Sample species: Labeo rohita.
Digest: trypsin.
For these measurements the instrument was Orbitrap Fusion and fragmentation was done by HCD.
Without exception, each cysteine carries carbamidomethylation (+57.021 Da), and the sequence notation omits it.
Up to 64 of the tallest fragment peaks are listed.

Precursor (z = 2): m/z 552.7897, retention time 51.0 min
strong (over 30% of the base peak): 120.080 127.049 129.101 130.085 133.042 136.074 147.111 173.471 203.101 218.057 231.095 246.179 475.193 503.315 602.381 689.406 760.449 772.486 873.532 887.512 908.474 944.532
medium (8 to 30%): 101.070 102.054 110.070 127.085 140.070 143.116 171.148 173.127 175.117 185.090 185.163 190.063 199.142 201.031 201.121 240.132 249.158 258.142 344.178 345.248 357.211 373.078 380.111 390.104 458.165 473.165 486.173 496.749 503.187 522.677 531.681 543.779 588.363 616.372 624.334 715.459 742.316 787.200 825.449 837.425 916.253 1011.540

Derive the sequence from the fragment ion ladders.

A precursor at m/z 552.7897 with charge 2+ means a neutral mass of 1103.565 Da.

y ladder (C-terminus first), start = water + proton (19.018):
y1 147.111: +128.093 = K
y2 246.179: +99.068 = V
y3 345.248: +99.069 = V
y5 503.315: +158.067 = perhaps A + S, or G + T (order unknown)
y6 602.381: +99.066 = V
y7 715.459: +113.078 = L/I
y8 772.486: +57.027 = G
y9 887.512: +115.026 = a gap consistent with D
y10 944.532: +57.020 = G
Delta mass, final y ion to intact peptide (MH+): 160.04 = C(+57.02)

Series: b; read from: N-terminus; start: a proton (1.007):
b2 218.057: +217.050 = perhaps C(+57.02) + G (order unknown)
b4 390.104: +172.047 = perhaps D + G (order unknown)
b5 503.187: +113.083 = L/I

Putting the steps together: CG<gap 115.026>GLV<gap 158.067>VVK. This is not a full sequence. I and L are not distinguished.

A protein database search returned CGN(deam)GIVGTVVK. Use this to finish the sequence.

115.026: N(deam), 115.027 by calculation
158.067: GT, 158.069 by calculation
Peptide mass: 1103.564 Da (calculated).

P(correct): 99%
Interpreted peaks:
129.10,y1-H2O
130.09,y1-NH3
133.04,a1
147.11,y1
190.06,a2
218.06,b2
240.13,int. VGT-H2O
246.18,y2
258.14,int. VGT
345.25,y3
357.21,int. VGTV
373.08,b4-NH3
390.10,b4
475.19,a5
503.19,b5
503.32,y5
543.78,parent-H2O^2
602.38,y6
715.46,y7
742.32,b8-H2O
772.49,y8
887.51,y9
944.53,y10